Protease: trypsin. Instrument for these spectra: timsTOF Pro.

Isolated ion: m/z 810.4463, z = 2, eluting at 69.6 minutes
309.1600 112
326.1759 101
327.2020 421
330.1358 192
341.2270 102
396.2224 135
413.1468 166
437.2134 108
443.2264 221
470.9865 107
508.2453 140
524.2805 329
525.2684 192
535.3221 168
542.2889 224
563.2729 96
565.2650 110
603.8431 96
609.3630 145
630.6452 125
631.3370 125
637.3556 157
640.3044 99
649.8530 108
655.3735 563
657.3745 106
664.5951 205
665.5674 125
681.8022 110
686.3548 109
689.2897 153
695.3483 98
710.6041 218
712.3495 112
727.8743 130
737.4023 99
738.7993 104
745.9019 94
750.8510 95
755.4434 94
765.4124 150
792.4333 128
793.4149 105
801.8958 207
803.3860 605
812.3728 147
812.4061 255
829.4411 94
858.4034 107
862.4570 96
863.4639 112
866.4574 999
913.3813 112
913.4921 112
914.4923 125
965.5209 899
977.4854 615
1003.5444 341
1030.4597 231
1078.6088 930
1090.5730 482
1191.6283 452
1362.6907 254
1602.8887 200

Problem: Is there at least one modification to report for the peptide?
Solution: No modifications to list.

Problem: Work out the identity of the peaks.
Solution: 535.3221 [y5] | 765.4124 [y7] | 866.4574 [y8] | 965.5209 [y9] | 1078.6088 [y10] | 603.8431 [y11++] | 327.2020 [b3] | 542.2889 [b5] | 655.3735 [b6] | 396.2224 [b4-H2O] | 524.2805 [b5-H2O] | 525.2684 [b5-NH3] | 637.3556 [b6-H2O] | 737.4023 [b7-NH3]

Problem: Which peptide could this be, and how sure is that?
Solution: LVNSQLVTTEAGFLK
Estimated probability: 99%

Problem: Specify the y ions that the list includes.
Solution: y5, y7, y8, y9, y10 and y11.

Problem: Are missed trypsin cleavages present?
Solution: Count: 0.